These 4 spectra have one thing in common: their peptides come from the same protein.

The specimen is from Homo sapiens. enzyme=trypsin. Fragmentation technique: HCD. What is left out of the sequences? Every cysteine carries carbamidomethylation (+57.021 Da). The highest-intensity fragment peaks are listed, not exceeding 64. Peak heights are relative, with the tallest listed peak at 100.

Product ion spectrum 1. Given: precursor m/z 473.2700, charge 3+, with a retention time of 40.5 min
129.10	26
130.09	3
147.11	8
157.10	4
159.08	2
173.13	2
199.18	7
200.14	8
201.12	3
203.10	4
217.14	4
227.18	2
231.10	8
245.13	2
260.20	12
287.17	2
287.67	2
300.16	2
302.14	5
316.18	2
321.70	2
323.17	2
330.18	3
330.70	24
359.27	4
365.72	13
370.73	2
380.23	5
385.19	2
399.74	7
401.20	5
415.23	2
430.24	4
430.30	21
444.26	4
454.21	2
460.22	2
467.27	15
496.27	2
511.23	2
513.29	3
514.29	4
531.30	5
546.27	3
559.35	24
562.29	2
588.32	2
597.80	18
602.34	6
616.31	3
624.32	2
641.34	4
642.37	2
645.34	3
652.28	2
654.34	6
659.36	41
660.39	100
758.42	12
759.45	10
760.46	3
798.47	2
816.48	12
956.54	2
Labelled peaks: 660.39: y6 | 659.36: b7 | 129.10: y1-H2O | 330.70: y6 2+ | 559.35: y5 | 430.30: y4 | 467.27: prec-H2O 3+ | 816.48: y8 | 260.20: y2 | 758.42: b8 | 147.11: y1 | 200.14: b2 | 231.10: internal TE | 399.74: y8-H2O 2+ | 602.34: b6 | 531.30: b5 | 401.20: internal VTEA | 302.14: internal TEA | 380.23: y7 2+ | 359.27: y3 | 203.10: internal TE-CO | 641.34: b7-H2O | 444.26: b4 | 217.14: internal ML-CO | 430.24: b9 2+ | 157.10: internal GV | 201.12: internal LS | 330.18: b7 2+ | 130.09: y1-NH3 | 513.29: b5-H2O | 321.70: y6-H2O 2+ | 159.08: internal SA | 245.13: internal ML | 956.54: y10-H2O | 798.47: y8-H2O | 173.13: internal LS-CO | 300.16: internal EAV
Likeliest peptide: AKMLSAGVTEAVLK
Conf.: 0.90

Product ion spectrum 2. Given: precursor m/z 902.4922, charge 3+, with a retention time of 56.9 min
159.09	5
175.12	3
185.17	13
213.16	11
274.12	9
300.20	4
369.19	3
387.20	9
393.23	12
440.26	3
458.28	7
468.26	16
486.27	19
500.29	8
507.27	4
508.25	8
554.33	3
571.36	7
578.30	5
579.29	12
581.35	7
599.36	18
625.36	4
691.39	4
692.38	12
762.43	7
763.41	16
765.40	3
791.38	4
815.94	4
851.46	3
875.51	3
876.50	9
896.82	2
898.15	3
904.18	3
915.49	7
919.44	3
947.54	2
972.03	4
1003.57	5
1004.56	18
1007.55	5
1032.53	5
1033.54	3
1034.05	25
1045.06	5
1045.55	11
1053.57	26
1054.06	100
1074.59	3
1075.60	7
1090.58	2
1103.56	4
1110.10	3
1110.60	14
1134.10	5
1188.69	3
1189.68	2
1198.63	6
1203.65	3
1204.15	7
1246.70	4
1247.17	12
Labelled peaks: 1054.06: y20 2+ | 486.27: b4 | 1004.56: y10 | 599.36: b5 | 763.41: y7 | 468.26: b4-H2O | 1110.60: y21 2+ | 185.17: a2 | 1247.17: y23 2+ | 692.38: y6 | 579.29: y5 | 393.23: y3 | 1045.55: y20-NH3 2+ | 213.16: b2 | 876.50: y8 | 387.20: internal LSW | 274.12: internal SW | 508.25: y4 | 500.29: internal LSWI | 571.36: a5 | 1075.60: y11 | 1204.15: y22 2+ 13C | 581.35: b5-H2O | 915.49: b17 2+ | 458.28: a4 | 159.09: imm W | 1007.55: b19 2+ | 1045.06: y20-H2O 2+ | 507.27: internal HQLQ | 972.03: b18 2+ | 300.20: b3 | 815.94: b14 2+ | 1203.65: y22 2+ | 1188.69: y12 | 175.12: y1 | 369.19: internal LSW-H2O | 851.46: b15 2+ | 947.54: y9 | 896.82: prec-NH3 3+
Likeliest peptide: VLSWIPSNNHQLQLAGALAIAN(deam)FAR
Conf.: 0.99

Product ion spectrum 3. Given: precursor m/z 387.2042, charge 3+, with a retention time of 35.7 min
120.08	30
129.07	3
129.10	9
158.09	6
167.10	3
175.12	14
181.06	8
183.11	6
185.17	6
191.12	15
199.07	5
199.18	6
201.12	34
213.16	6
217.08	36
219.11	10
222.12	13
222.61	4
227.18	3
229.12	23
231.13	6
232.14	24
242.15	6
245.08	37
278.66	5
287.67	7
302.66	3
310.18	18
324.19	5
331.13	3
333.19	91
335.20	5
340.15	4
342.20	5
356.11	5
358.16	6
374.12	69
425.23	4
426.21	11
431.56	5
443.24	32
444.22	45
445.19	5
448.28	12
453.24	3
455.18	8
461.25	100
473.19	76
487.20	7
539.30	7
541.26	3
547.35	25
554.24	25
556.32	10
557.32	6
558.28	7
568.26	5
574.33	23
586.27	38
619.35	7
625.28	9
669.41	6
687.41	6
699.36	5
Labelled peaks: 461.25: y4 | 333.19: y3 | 473.19: b4 | 374.12: b3 | 444.22: y4-NH3 | 586.27: b5 | 245.08: b2 | 217.08: a2 | 201.12: internal EV-CO | 443.24: y4-H2O | 232.14: y2 | 574.33: y5 | 229.12: internal EV | 175.12: y1 | 222.12: y4-H2O 2+ | 556.32: y5-H2O | 455.18: b4-H2O | 287.67: y5 2+ | 558.28: a5 | 213.16: internal VL | 687.41: y6 | 199.18: internal LL-CO | 669.41: y6-H2O | 231.13: y4 2+ | 185.17: internal VL-CO | 358.16: internal Q(deam)EV | 242.15: internal LQ | 158.09: y1-NH3 | 335.20: y6-H2O 2+ | 342.20: internal EVL | 356.11: b3-H2O | 699.36: b6 | 278.66: y5-H2O 2+ | 324.19: internal EVL-H2O | 568.26: b5-H2O | 445.19: a4 | 222.61: y4-NH3 2+ | 340.15: internal Q(deam)EV-H2O | 227.18: internal LL | 167.10: y3 2+
Likeliest peptide: DQ(deam)EVLLQTGR
Conf.: 0.99

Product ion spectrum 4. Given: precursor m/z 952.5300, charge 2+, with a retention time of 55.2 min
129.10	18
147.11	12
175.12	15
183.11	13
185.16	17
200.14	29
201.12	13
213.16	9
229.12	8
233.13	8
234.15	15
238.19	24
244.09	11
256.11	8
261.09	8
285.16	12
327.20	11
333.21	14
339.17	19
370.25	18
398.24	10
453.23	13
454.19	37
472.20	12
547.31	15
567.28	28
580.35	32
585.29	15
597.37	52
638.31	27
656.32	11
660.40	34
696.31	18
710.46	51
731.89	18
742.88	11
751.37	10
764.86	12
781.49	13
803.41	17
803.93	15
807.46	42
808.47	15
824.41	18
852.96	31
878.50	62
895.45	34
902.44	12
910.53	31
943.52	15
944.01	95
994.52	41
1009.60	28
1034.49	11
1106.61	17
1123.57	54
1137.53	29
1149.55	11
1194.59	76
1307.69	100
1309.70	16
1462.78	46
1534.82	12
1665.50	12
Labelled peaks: 1307.69: y11 | 944.01: prec-NH3 2+ | 1194.59: y10 | 1123.57: y9 | 597.37: b6 | 710.46: b7 | 994.52: y8 | 895.45: y7 | 580.35: b6-NH3 | 852.96: y15 2+ | 910.53: b9 | 200.14: b2 | 1009.60: b10 | 370.25: b4 | 696.31: y5 | 824.41: y6 | 943.52: prec-H2O 2+ | 175.12: y1 | 201.12: internal EV-CO | 183.11: b2-NH3 | 453.23: y3 | 781.49: b8 | 285.16: internal VAN | 1534.82: y13 | 244.09: internal NE | 398.24: internal VANI | 229.12: internal EV
Likeliest peptide: AKVANIIAEVAKNEFMR
Conf.: 0.99

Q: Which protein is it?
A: Rap1 GTPase-GDP dissociation stimulator 1 (RAP1GDS1, P52306).

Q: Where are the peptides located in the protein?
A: AKVANIIAEVAKNEFMR (66-82), DQEVLLQTGR (102-111), VLSWIPSNNHQLQLAGALAIANFAR (321-345), AKMLSAGVTEAVLK (396-409).

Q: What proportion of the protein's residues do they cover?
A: A total of 66 of 607 residues (11%).